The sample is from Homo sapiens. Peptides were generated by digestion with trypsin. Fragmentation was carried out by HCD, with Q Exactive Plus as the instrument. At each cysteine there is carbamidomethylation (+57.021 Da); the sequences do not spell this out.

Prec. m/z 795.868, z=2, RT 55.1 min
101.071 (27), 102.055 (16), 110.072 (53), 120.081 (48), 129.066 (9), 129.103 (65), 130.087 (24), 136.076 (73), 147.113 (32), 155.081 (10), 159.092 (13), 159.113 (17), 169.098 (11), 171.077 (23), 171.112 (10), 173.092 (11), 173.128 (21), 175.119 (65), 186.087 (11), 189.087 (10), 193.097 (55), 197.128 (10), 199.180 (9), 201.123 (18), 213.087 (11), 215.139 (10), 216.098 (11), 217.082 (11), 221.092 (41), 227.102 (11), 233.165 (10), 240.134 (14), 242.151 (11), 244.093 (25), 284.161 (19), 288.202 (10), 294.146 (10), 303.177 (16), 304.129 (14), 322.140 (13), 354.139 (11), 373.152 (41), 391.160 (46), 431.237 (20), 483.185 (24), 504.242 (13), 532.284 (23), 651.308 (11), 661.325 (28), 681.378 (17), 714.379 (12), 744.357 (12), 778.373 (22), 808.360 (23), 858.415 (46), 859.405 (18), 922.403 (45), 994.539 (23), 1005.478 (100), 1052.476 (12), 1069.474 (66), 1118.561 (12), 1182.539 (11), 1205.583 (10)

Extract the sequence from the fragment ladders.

The precursor ion (m/z 795.868, charge 2+) has a neutral mass of 1589.721 Da.

Here is the y series, read from the C-terminus and starting from water plus a proton (19.018):
y1 175.119: +156.101 = R
y2 303.177: +128.058 = Q
y3 431.237: +128.060 = Q
y4 532.284: +101.047 = T
y5 661.325: +129.041 = E
y6 808.360: +147.035 = M(+15.99)
y7 922.403: +114.043 = N
y8 1069.474: +147.071 = F
Remainder from the last y ion to MH+: 521.25 = an unresolved gap

The b ions, taken from the N-terminus, build up from a proton (1.007):
b2 221.092: +220.085 = a gap that may be G + Y (this step gives no order)
b3 322.140: +101.048 = T

Given the precursor mass, the b ion at 322.140 and the y ion at 1069.474 break bonds that are 200.12 apart: a gap that may be L/I + S, or T + V (this step gives no order)

That gives (220.085 Da)T(200.12 Da)FNM(ox)ETQQR; these steps do not settle the rest.

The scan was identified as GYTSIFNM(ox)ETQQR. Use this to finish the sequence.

GY accounts for the 220.085 gap (calc. 220.085).
SI accounts for the 200.12 gap (calc. 200.116).
Whole peptide: calculated 1589.714 Da, measured 1589.721.

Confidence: 99%
Peaks accounted for: y1 = 175.119; y2 = 303.177; y3 = 431.237; y4 = 532.284; y5 = 661.325; y6 = 808.360; y7 = 922.403; y8 = 1069.474; b2 = 221.092; b3 = 322.140; y8-CH4SO = 1005.478; y9-CH4SO = 1118.561; y10-CH4SO = 1205.583; b3-H2O = 304.129; b4-H2O = 391.160; b5-H2O = 504.242; b6-H2O = 651.308; a2 = 193.097; a3 = 294.146; int(TS-H2O) = 171.077; int(SI-CO) = 173.128; int(TS) = 189.087; int(SI) = 201.123; imm. Q = 101.071; imm. E = 102.055; imm. F = 120.081; imm. Y = 136.076